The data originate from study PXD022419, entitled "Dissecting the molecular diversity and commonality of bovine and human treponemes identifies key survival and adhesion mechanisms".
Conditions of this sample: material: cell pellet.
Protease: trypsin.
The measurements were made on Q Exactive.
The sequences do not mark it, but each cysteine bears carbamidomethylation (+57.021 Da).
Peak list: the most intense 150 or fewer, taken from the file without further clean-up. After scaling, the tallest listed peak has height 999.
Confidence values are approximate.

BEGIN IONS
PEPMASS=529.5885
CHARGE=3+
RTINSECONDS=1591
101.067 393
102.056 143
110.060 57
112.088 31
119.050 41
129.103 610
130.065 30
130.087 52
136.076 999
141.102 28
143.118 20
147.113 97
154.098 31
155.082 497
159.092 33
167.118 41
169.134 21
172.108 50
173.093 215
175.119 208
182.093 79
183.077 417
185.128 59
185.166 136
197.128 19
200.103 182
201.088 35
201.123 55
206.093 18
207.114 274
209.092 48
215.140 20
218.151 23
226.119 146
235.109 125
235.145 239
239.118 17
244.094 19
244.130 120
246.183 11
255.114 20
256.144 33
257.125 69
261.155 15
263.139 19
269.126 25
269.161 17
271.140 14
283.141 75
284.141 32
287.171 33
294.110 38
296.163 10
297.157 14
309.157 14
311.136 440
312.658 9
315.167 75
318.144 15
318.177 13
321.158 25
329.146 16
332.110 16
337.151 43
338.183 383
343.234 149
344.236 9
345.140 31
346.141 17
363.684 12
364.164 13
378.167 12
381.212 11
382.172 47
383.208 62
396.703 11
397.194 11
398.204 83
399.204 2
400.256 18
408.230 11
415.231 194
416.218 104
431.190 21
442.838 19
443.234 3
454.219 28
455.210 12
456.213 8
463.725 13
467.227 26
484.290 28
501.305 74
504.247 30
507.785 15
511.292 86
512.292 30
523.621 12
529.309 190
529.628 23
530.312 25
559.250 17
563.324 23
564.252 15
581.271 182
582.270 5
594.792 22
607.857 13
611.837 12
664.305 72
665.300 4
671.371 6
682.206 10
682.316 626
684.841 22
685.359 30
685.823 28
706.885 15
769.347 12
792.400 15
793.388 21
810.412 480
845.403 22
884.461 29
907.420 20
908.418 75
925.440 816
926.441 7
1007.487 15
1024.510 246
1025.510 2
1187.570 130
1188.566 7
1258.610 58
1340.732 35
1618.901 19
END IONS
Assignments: 175.119 y1 +R, 338.183 y2 +Y, 467.227 y3 +E, 581.271 y4 +N, 682.316 y5 +T, 810.412 y6 +K, 925.440 y7 +D, 1024.510 y8 +V, 1187.570 y9 +Y, 1258.610 y10 +A, 201.088 b2 +EA, 329.146 b3 +Q, 321.158 y2-NH3, 664.305 y5-H2O, 792.400 y6-H2O, 793.388 y6-NH3, 396.703 y6-H2O(2+), 397.194 y6-NH3(2+), 907.420 y7-H2O, 908.418 y7-NH3, 454.219 y7-H2O(2+), 1007.487 y8-NH3, 504.247 y8-NH3(2+), 183.077 b2-H2O, 311.136 b3-H2O, 382.172 b4-H2O, 102.056 a1, 173.093 a2, 172.108 int AQ-CO, 200.103 int AQ, 207.114 int AY-CO, 235.109 int AY, 235.145 int YV-CO, 244.094 int NE, 244.130 int DK, 263.139 int YV, 271.140 int AQA, 345.140 int TNE, 378.167 int YVD, 112.088 imm. R-NH3, 136.076 imm. Y, 582.270 y4 M+1, 926.441 y7 M+1, 1025.510 y8 M+1, 1188.566 y9 M+1
Putative peptide: EAQAYVDKTNEYR (prob. 99%)
Molecular formula: C68H103N19O25
Matched intensity: 59%
Cleavages seen: 11 of 12
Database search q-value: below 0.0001
Measured neutral mass: 1585.744 Da